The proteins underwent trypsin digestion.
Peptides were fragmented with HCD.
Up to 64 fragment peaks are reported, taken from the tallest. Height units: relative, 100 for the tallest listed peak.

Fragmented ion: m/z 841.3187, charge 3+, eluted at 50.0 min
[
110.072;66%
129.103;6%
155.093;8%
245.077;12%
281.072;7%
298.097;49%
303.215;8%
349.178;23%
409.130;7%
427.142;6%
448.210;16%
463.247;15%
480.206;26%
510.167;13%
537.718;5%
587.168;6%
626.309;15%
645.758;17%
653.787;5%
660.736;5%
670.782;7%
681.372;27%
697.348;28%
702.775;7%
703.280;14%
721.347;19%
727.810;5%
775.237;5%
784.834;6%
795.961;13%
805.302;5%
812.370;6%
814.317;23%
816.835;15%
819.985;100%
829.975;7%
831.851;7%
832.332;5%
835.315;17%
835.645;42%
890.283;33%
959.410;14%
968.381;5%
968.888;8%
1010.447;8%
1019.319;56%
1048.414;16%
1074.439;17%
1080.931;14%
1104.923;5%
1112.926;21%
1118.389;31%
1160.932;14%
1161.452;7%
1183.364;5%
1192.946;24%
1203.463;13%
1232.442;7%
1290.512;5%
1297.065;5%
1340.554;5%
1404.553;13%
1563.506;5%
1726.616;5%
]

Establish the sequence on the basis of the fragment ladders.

The precursor appears at m/z 841.3187 with charge 3+; its neutral mass is 2520.934 Da.

From a start of water plus a proton (19.018), the y ions read from the C-terminal end:
y2 303.215: +284.197 = maybe K + R; order not shown
y3 463.247: +160.032 = C(+57.02)
y4 626.309: +163.062 = Y
y5 697.348: +71.039 = A
y6 812.370: +115.022 = D
y7 959.410: +147.040 = M(+15.99)
y8 1074.439: +115.029 = D
y9 1203.463: +129.024 = E
y10 1290.512: +87.049 = S
y11 1404.553: +114.041 = N
Interval from the last y ion to the full peptide (MH+): 1117.39 = a gap, left open

b ladder from the N-terminus, baseline proton = 1.007:
b2 298.097: +297.090 = maybe C(+57.02) + H; order not shown
b3 427.142: +129.045 = E
b4 587.168: +160.026 = C(+57.02)
b6 775.237: +188.069 = maybe G + M, or S + T; order not shown
b7 890.283: +115.046 = D
b8 1019.319: +129.036 = E
b9 1118.389: +99.070 = V
b10 1232.442: +114.053 = N

Combined: [gap 297.090]EC[+57.0215][gap 188.069]DEVNSEDM[+15.9949]DAYC[+57.0215][gap 284.197]. These steps give only the mass of each gap.

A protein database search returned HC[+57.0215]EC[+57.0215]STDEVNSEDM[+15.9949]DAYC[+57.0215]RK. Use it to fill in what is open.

297.090 Da is HC[+57.0215], whose residues add up to 297.090.
188.069 Da is ST, whose residues add up to 188.080.
284.197 Da is RK, whose residues add up to 284.196.
Its calculated mass is 2520.925 Da, and the precursor gives 2520.934.

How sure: 99%
Peak assignments: imm. H at 110.072, y1-H2O+ at 129.103, int DE at 245.077, b2+ at 298.097, y2+ at 303.215, y5++ at 349.178, b3-H2O+ at 409.130, b3+ at 427.142, y7-CH4SO++ at 448.210, y3+ at 463.247, y7++ at 480.206, b8++ at 510.167, y8++ at 537.718, b4+ at 587.168, y4+ at 626.309, y10++ at 645.758, y11-CH4SO++ at 670.782, y5+ at 697.348, y11++ at 702.775, b6+ at 775.237, y13-CH4SO++ at 784.834, y6+ at 812.370, y13++ at 816.835, parent-CH4SO+++ at 819.985, parent-H2O+++ at 835.315, parent-NH3+++ at 835.645, b7+ at 890.283, y7+ at 959.410, y16++ at 968.381, y16++ isotope at 968.888, b8+ at 1019.319, y17++ at 1048.414, y8+ at 1074.439, y18-CH4SO++ at 1080.931, y18++ at 1112.926, b9+ at 1118.389, y19++ at 1192.946, y9+ at 1203.463, b10+ at 1232.442, y10+ at 1290.512, y11-CH4SO+ at 1340.554, y11+ at 1404.553, b13+ at 1563.506